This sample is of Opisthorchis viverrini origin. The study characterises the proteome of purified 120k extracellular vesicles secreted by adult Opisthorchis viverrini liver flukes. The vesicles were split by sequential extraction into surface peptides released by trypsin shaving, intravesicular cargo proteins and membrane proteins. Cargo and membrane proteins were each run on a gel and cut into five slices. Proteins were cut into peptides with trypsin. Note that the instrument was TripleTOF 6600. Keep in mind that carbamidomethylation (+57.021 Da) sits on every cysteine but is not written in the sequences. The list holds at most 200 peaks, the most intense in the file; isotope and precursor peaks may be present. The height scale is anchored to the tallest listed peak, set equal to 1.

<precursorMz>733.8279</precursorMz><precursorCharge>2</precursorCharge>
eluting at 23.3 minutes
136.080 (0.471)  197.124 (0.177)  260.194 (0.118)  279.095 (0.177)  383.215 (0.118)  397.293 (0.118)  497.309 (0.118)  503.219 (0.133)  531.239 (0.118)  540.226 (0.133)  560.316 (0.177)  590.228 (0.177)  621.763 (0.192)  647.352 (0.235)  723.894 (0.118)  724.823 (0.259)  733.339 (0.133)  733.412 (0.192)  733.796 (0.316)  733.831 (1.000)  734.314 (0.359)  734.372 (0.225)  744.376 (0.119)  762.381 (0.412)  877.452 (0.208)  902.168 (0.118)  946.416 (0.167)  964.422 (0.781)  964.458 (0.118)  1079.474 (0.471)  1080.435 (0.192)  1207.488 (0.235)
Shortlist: {"KVCDSGDSAQNSAK": "tentative"}
Fragment assignments:
733.831,parent^2
964.422,y(10)
1079.474,y(11)
724.823,parent-H2O^2
946.416,y(10)-H2O
503.219,b(4)
540.226,y(11)^2
531.239,y(11)-H2O^2